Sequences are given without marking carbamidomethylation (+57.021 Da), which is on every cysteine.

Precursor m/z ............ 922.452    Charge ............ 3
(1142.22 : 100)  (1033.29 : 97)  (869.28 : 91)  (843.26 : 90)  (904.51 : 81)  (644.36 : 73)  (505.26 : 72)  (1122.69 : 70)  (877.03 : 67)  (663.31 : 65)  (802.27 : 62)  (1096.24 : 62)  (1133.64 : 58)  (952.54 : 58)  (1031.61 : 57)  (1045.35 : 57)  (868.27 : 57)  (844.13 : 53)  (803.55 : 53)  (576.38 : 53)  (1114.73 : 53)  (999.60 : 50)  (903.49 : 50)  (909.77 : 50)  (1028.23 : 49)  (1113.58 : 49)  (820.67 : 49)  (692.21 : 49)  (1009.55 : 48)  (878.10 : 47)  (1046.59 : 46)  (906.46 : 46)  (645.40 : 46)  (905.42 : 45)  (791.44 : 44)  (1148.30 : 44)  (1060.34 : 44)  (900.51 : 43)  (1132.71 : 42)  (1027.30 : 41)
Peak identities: 505.26 y4, 576.38 y5, 663.31 y6, 791.44 y7, 1009.55 y9, 1113.58 y20++, 1142.22 y21++
Peptide call: ALNALGATPMDLM(+15.99)SILQSMQSAGCLR (low) / ALNALGATPM(+15.99)DLMSILQSMQSAGCLR (low)
Localization is not certain.
Precursor neutral mass: 2764.334 Da

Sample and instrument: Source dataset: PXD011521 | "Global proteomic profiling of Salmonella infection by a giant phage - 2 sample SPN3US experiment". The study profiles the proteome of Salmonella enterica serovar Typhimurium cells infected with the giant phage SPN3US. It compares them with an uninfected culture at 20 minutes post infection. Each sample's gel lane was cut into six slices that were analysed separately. Digestion of the proteins employed trypsin. The spectra were recorded on LTQ Orbitrap Velos. Fragment tolerance: 0.5 m/z.